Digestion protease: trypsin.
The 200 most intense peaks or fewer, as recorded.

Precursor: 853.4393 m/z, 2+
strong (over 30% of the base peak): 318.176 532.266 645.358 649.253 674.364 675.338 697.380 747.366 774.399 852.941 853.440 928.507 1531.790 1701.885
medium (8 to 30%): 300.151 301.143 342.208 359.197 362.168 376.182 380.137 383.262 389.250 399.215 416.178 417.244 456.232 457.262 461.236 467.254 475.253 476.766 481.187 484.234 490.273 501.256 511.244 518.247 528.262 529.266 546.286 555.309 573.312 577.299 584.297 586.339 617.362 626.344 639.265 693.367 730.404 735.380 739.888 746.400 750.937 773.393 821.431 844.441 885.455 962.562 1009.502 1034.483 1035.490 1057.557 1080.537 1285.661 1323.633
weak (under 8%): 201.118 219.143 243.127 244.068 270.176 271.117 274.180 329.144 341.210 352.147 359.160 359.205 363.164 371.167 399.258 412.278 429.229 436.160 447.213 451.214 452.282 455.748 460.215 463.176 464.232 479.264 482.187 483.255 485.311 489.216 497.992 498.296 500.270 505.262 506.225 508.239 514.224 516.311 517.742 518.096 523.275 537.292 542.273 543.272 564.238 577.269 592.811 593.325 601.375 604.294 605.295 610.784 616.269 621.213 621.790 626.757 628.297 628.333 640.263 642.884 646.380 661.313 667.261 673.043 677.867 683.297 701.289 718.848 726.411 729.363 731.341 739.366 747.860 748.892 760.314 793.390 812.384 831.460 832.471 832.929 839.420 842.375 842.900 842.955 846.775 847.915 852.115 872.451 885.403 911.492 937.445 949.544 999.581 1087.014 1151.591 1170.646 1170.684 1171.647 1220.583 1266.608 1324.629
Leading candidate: VLGIGDAAGMFPIDTTK
Estimated confidence: 99%
Modifications: none
Chemical formula: C76H124N18O24S
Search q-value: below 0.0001
Neutral mass: 1704.864 Da
Residues the ladder does not order: V1-L2, G9-M10, P12-I13, D14-K17
Ion assignments: 464.232 y4, 674.364 y6, 821.431 y7, 1009.502 y9, 505.262 y9^2, 1080.537 y10, 1151.591 y11, 1266.608 y12, 1323.633 y13, 718.848 y14^2, 747.366 y15^2, 270.176 b3, 383.262 b4, 555.309 b6, 626.344 b7, 697.380 b8, 885.455 b10, 447.213 y4-17, 532.266 y10-17^2, 537.292 b6-18, 844.441 parent-18^2, 853.440 parent^2, 528.262 internal PIDTT, 1324.629 y13 13C